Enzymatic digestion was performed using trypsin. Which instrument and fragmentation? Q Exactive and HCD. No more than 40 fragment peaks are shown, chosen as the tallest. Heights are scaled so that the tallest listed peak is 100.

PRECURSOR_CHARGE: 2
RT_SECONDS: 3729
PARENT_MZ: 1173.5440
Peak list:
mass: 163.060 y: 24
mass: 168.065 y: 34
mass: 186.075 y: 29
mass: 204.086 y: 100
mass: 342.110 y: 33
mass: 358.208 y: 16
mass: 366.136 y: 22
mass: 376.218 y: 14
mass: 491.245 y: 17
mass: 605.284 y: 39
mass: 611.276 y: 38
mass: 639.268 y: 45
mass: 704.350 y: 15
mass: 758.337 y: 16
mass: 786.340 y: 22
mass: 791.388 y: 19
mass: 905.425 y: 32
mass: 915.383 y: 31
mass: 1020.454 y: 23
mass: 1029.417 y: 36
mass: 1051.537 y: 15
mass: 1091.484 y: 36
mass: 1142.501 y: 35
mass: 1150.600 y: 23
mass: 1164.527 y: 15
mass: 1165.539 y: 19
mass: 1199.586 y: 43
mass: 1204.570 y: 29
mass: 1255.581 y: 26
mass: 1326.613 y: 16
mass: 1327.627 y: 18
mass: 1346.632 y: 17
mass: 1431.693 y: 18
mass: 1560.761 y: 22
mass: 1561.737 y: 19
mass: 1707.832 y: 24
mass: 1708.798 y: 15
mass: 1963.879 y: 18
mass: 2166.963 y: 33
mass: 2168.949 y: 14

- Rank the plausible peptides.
  DLTDGHFENILADNSVNDQTK
Estimated confidence: 99%

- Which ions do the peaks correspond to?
  358.208 -> y3-H2O, 376.218 -> y3, 491.245 -> y4, 605.284 -> y5, 611.276 -> a6, 639.268 -> b6, 704.350 -> y6, 758.337 -> a7, 786.340 -> b7, 791.388 -> y7, 905.425 -> y8, 915.383 -> b8, 1020.454 -> y9, 1029.417 -> b9, 1091.484 -> y10, 1142.501 -> b10, 1164.527 -> prec-H2O^2, 1204.570 -> y11, 1255.581 -> b11, 1326.613 -> b12, 1327.627 -> b12 isotope, 1431.693 -> y13, 1560.761 -> y14, 1707.832 -> y15

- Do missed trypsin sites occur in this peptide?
  Zero missed sites.

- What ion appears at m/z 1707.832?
  The m/z 1707.832 peak is y15, meaning the last 15 residues (FENILADNSVNDQTK), charge 1+.

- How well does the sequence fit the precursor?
  Calculated m/z 1173.5459 implies an error of -1.6 ppm.

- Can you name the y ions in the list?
  y3, y4, y5, y6, y7, y8, y9, y10, y11, y13, y14 and y15.